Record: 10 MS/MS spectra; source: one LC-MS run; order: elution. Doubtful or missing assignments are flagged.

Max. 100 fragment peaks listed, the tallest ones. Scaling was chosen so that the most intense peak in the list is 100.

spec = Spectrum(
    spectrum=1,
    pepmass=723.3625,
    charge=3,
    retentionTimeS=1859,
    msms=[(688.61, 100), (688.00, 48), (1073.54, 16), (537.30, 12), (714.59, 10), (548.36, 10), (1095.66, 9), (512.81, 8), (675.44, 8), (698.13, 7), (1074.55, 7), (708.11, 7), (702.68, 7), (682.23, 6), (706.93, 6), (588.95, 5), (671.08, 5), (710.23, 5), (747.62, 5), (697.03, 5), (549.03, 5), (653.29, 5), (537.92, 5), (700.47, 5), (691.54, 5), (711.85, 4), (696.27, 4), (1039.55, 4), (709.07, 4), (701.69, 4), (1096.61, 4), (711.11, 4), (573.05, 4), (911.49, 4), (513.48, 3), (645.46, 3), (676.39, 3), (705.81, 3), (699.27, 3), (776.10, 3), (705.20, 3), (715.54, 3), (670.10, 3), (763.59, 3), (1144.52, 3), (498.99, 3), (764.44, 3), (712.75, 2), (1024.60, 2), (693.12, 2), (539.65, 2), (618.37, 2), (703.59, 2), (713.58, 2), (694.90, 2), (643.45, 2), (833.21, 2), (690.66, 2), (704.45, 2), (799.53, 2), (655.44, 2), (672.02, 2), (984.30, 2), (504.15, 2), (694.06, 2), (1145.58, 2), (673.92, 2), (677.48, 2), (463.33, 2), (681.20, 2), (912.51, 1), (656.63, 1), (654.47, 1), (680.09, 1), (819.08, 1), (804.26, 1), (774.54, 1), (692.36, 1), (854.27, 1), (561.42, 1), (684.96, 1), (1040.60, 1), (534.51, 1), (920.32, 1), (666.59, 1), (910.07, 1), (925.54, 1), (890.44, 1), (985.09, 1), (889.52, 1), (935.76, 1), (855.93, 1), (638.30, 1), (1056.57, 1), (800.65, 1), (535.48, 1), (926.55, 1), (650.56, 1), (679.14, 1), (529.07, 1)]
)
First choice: [+57.0215]-IKTDGAAPNVAPSDVGGGGGTNR (possible, 55%)
Interpreted peaks: 618.37 (y7); 675.44 (y8); 1073.54 (y12); 537.30 (y12^2); 1144.52 (y13); 643.45 (b6); 714.59 (b7); 1024.60 (b10); 1095.66 (b11); 548.36 (b11^2); 676.39 (y8+i); 715.54 (b7+i); 1074.55 (y12+i); 1096.61 (b11+i); 1145.58 (y13+i)

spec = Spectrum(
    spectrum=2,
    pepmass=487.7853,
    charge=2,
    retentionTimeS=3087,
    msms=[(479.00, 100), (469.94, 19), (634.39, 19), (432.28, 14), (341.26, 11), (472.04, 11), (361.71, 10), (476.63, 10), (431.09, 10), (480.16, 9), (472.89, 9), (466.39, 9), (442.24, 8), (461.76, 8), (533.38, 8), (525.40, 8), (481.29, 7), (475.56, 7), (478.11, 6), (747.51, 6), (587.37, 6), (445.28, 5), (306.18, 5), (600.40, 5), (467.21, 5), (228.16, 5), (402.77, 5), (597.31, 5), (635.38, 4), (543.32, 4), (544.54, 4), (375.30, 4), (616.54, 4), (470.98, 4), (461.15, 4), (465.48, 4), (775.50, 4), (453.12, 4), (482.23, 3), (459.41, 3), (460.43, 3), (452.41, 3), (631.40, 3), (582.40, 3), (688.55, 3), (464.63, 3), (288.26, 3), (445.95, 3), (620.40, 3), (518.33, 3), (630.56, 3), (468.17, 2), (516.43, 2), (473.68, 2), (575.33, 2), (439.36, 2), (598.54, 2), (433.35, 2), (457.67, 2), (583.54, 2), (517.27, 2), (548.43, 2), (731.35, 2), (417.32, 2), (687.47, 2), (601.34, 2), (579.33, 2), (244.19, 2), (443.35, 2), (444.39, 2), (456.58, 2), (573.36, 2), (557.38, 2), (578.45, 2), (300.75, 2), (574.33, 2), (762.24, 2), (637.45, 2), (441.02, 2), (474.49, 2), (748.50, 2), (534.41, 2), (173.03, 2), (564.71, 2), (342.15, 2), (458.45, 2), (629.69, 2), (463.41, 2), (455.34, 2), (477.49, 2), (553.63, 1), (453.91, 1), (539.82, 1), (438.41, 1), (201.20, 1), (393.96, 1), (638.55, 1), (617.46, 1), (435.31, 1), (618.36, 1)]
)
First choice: [+43.0058]-ALLTTGSLR (probable, 85%)
Interpreted peaks: 288.26 (y2); 375.30 (y3); 432.28 (y4); 533.38 (y5); 634.39 (y6); 747.51 (y7); 431.09 (y8^2); 228.16 (b2); 341.26 (b3); 442.24 (b4); 543.32 (b5); 600.40 (b6); 687.47 (b7); 525.40 (b5-18); 582.40 (b6-18); 479.00 (prec-18^2); 433.35 (y4+i); 443.35 (b4+i); 534.41 (y5+i); 601.34 (b6+i); 635.38 (y6+i); 748.50 (y7+i)

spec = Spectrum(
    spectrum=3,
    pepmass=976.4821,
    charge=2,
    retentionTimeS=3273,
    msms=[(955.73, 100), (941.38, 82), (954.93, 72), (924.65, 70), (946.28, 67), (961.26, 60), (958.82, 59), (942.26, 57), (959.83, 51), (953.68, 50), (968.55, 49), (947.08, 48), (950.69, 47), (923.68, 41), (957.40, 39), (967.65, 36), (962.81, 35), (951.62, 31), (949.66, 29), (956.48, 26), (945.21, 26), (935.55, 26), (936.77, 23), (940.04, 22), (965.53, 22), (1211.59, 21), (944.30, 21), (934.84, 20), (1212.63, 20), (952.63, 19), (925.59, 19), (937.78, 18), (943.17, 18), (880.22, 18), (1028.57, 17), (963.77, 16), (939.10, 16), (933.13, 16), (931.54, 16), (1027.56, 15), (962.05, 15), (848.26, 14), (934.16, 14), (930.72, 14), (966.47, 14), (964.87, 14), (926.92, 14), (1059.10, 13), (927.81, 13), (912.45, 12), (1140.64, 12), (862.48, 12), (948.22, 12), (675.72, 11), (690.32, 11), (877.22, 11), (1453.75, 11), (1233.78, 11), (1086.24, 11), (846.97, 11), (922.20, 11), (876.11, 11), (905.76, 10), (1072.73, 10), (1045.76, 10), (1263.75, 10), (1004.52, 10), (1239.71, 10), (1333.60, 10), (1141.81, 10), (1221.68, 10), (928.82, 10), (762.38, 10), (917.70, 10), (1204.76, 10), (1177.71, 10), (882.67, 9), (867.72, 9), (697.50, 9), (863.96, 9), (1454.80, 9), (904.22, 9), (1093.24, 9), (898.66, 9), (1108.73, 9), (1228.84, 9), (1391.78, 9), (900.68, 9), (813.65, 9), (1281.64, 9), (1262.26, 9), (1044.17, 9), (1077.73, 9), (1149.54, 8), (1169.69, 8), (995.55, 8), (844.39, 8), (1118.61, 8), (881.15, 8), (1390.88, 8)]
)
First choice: unassigned

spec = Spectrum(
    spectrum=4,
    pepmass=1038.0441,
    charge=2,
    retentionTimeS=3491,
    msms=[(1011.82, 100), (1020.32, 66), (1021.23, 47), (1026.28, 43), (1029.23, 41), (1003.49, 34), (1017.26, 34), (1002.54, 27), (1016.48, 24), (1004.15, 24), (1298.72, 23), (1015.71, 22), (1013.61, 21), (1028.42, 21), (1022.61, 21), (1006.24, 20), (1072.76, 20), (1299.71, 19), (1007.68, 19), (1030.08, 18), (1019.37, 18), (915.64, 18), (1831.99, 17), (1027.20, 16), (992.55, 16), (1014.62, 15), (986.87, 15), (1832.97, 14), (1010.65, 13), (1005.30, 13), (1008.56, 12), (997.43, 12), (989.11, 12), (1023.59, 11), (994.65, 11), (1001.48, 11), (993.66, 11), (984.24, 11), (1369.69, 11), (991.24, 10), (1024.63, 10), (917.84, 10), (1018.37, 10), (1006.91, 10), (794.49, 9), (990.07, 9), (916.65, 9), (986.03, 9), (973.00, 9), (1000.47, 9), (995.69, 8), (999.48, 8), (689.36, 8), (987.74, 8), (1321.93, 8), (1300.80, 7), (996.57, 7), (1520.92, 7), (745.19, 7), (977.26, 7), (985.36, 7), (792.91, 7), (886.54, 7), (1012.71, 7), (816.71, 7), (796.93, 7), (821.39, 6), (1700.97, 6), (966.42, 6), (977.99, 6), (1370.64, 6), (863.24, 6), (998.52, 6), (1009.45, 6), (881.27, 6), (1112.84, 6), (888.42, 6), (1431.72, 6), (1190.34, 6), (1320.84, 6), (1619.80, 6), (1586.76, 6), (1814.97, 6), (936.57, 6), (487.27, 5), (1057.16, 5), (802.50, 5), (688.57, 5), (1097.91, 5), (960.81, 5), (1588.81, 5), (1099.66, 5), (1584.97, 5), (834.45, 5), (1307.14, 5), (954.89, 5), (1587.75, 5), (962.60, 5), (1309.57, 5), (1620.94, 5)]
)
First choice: [+43.0058]-VVYSTLAGEQYHEVLVPK (unlikely, 35%)
Interpreted peaks: 821.39 (y7); 1298.72 (y11); 1369.69 (y12); 917.84 (y16^2); 834.45 (b8); 1619.80 (b14); 1831.99 (b16); 1814.97 (b16-17); 1029.23 (prec-18^2); 1299.71 (y11+i); 1370.64 (y12+i); 1620.94 (b14+i); 1832.97 (b16+i)

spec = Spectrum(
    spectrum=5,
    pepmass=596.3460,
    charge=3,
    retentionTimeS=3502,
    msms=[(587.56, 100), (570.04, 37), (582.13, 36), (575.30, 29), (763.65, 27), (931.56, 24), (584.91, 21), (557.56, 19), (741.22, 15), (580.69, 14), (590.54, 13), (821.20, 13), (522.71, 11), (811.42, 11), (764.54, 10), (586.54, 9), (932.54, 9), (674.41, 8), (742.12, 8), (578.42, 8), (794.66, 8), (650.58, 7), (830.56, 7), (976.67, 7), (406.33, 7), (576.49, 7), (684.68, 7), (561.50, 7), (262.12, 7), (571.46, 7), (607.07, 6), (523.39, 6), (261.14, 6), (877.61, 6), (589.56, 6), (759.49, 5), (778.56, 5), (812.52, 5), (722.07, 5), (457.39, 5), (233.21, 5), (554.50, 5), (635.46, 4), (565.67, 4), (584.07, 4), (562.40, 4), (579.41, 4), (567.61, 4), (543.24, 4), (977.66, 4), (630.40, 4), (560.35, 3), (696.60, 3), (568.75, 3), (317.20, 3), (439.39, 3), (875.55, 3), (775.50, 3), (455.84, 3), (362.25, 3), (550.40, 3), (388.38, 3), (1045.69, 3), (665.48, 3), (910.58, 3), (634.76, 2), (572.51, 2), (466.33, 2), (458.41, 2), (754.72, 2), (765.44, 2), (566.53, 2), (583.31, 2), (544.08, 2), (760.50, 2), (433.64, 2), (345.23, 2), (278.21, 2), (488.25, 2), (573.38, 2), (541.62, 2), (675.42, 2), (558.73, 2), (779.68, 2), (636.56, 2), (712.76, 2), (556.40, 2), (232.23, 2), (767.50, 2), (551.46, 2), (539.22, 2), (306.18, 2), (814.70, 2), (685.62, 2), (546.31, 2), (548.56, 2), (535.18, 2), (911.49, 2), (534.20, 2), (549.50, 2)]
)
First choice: [+43.0058]-RPLILQLVHVSPEDK (likely, 80%)
Interpreted peaks: 488.25 (y4); 575.30 (y5); 674.41 (y6); 811.42 (y7); 406.33 (y7^2); 910.58 (y8); 455.84 (y8^2); 523.39 (b4); 877.61 (b7); 976.67 (b8); 557.56 (b9^2); 763.65 (b13^2); 821.20 (b14^2); 590.54 (prec-18^3); 675.42 (y6+i); 812.52 (y7+i); 911.49 (y8+i); 977.66 (b8+i)

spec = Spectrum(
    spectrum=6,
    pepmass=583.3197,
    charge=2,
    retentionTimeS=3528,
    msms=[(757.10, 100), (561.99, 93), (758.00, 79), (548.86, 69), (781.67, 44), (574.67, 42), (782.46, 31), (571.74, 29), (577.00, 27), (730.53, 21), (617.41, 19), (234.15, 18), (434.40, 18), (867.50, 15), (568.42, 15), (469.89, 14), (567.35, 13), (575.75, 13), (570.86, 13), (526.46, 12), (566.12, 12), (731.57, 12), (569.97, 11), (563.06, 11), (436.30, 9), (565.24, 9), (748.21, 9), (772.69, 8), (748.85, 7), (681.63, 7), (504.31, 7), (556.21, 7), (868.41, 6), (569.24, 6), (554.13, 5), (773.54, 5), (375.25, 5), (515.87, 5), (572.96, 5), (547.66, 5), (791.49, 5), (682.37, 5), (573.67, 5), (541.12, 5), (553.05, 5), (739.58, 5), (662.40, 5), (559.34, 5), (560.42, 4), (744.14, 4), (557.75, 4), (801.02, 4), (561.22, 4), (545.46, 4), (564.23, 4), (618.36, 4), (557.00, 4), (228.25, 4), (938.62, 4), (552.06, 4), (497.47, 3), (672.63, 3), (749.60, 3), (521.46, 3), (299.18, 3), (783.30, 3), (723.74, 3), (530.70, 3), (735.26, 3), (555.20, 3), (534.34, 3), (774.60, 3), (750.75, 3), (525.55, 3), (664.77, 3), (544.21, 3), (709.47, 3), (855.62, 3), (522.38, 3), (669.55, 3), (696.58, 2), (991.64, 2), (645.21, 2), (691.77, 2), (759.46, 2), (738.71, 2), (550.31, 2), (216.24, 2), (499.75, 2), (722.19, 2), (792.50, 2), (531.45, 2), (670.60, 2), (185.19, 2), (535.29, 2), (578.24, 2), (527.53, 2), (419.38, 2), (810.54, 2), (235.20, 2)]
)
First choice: [+43.0058]-ALAHLLEAER (likely, 70%)
Interpreted peaks: 375.25 (y3); 504.31 (y4); 617.41 (y5); 730.53 (y6); 867.50 (y7); 434.40 (y7^2); 938.62 (y8); 469.89 (y8^2); 526.46 (y9^2); 228.25 (b2); 299.18 (b3); 436.30 (b4); 662.40 (b6); 791.49 (b7); 991.64 (b9); 574.67 (prec-18^2); 618.36 (y5+i); 731.57 (y6+i); 792.50 (b7+i); 868.41 (y7+i)

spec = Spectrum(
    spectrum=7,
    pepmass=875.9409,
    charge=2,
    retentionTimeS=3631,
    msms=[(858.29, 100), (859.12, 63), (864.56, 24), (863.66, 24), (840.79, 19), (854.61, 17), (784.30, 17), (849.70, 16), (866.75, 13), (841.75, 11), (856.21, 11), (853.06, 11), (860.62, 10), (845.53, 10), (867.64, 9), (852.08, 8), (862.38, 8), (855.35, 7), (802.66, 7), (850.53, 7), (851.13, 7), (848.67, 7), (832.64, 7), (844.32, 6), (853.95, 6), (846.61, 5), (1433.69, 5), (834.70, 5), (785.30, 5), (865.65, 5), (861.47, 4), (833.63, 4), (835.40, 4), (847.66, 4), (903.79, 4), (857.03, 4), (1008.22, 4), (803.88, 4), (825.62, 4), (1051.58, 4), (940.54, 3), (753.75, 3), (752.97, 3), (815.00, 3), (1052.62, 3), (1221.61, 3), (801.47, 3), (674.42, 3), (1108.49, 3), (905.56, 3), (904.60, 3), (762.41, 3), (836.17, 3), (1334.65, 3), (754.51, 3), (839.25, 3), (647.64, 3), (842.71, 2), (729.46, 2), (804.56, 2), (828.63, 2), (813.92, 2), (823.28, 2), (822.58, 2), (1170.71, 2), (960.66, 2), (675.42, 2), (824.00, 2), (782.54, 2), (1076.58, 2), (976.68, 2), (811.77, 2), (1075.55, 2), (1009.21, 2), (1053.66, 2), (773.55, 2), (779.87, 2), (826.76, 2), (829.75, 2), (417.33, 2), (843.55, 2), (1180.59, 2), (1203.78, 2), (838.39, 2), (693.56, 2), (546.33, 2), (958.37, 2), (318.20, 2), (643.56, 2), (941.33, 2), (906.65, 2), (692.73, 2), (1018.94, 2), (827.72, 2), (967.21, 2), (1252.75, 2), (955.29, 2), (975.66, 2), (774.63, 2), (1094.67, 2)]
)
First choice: [+43.0058]-TYSWDNAQVLLVGNK (unlikely, 25%) or [+43.0058]-TYSWDNAQVILVGNK (unlikely, 10%)
The sequence fits with Ile and with Leu.
Interpreted peaks (first sequence): 1170.71 (y11); 1108.49 (b9); 1221.61 (b10); 1334.65 (b11); 1433.69 (b12); 866.75 (prec-18^2)

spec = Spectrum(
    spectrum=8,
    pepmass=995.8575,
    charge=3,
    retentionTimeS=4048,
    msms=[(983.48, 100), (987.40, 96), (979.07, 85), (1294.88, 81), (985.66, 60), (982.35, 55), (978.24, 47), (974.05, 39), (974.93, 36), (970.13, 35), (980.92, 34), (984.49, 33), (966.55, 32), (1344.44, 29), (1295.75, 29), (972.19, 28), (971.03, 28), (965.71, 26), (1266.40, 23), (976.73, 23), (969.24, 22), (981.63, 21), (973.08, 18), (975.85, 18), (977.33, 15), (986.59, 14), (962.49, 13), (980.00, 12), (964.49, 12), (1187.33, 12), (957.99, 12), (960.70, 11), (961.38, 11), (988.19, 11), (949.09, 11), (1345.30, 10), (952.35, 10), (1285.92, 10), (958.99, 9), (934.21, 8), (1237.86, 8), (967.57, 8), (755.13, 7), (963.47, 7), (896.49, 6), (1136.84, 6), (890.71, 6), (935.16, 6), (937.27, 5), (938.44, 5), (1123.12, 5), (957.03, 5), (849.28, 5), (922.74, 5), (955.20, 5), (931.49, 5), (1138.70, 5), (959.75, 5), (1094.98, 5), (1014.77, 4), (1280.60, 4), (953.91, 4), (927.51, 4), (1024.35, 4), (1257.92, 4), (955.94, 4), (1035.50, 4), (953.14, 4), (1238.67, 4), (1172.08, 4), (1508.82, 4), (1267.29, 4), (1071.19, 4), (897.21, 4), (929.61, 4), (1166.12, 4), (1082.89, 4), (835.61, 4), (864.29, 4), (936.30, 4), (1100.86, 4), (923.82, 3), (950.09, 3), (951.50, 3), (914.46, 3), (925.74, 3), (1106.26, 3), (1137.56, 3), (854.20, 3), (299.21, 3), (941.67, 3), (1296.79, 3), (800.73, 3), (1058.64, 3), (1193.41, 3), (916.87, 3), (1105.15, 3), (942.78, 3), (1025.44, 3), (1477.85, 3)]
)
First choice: [+43.0058]-AALVGGTTMIIGHVLPDKETSLVEAYEK (likely, 80%)
Interpreted peaks: 1508.82 (y13); 929.61 (y16^2); 1014.77 (y18^2); 1071.19 (y19^2); 1136.84 (y20^2); 1187.33 (y21^2); 1237.86 (y22^2); 1266.40 (y23^2); 1294.88 (y24^2); 1344.44 (y25^2); 934.21 (y26^3); 299.21 (b3); 1477.85 (b15); 974.05 (b19^2); 949.09 (y17-18^2); 1285.92 (y24-18^2); 957.99 (y17^2 or y27^3)

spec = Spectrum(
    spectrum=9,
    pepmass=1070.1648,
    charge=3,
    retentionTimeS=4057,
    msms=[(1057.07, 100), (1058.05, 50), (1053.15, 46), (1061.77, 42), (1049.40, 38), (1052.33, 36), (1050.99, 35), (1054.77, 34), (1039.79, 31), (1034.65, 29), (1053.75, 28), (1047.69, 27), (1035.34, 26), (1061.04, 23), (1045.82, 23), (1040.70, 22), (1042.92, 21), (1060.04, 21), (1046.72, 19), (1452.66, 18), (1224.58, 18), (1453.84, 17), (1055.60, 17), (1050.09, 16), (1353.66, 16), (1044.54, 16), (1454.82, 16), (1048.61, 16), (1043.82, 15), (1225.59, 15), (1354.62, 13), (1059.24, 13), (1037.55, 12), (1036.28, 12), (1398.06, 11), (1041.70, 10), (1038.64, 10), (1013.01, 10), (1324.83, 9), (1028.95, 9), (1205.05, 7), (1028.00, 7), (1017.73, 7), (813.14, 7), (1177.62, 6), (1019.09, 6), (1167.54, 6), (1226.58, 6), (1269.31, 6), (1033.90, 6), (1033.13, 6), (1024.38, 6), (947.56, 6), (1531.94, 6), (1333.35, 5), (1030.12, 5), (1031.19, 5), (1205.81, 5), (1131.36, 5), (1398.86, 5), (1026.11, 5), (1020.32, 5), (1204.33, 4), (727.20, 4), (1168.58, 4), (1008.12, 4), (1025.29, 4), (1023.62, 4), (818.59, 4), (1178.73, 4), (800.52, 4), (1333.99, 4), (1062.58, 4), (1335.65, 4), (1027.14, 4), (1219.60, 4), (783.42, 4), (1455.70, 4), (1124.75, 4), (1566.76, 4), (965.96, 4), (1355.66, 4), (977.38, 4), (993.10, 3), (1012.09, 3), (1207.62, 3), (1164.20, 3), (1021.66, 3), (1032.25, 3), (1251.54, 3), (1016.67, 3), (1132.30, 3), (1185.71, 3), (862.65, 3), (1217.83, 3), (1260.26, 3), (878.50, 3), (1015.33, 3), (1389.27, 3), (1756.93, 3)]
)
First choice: no confident match

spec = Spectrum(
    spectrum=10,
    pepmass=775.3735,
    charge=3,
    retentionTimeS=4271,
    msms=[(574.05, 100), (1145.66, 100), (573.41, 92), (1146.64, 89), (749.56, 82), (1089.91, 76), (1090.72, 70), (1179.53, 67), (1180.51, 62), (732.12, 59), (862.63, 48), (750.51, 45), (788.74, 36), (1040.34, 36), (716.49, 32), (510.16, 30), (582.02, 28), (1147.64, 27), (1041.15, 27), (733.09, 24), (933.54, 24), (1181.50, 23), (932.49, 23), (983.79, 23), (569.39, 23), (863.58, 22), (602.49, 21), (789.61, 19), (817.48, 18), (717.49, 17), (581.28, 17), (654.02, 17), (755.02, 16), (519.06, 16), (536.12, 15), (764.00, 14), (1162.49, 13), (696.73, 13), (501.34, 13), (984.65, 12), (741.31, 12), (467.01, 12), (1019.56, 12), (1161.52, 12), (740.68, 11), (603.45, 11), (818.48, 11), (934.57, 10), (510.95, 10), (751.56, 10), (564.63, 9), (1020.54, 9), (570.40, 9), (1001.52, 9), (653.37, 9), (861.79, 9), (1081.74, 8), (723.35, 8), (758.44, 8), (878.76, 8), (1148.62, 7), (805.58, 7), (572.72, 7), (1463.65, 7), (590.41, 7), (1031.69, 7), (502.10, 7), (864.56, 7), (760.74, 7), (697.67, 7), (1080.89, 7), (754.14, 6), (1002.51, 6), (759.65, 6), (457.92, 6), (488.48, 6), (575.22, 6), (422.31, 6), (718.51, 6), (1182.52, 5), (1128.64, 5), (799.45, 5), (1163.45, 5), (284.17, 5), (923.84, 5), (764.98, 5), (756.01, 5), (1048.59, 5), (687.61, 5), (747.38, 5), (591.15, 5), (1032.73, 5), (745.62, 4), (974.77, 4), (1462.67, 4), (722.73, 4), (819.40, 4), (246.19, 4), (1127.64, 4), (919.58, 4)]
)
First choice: [+43.0058]-AAHVFFTDSC[+57.0215]PDALFNELVK (possible, 50%)
Interpreted peaks: 246.19 (y2); 488.48 (y4); 602.49 (y5); 749.56 (y6); 862.63 (y7); 933.54 (y8); 1048.59 (y9); 1145.66 (y10); 573.41 (y10^2); 653.37 (y11^2); 422.31 (b4); 569.39 (b5); 716.49 (b6); 817.48 (b7); 932.49 (b8); 467.01 (b8^2); 1019.56 (b9); 510.16 (b9^2); 1179.53 (b10); 590.41 (b10^2); 1462.67 (b13); 732.12 (b13^2); 788.74 (b14^2); 861.79 (b15^2); 983.79 (b17^2); 1040.34 (b18^2); 1089.91 (b19^2); 1127.64 (y10-18); 1128.64 (y10-17); 799.45 (b7-18); 1161.52 (b10-18); 581.28 (b10-18^2); 696.73 (b12^2 or y12^2); 1001.52 (y17^2 or b9-18); 570.40 (b5+i); 603.45 (y5+i); 717.49 (b6+i); 750.51 (y6+i); 818.48 (b7+i); 863.58 (y7+i); 934.57 (y8+i); 1020.54 (b9+i); 1146.64 (y10+i); 1180.51 (b10+i)

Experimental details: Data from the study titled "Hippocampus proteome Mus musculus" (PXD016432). The biological source of the sample is Mus musculus. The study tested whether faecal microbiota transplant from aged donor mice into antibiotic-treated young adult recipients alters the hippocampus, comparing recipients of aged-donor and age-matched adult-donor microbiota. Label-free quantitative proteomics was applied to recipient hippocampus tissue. Proteins were digested with trypsin. Acquisition: CID on Orbitrap Fusion ETD. Fragment m/z values are accurate only to about 0.5.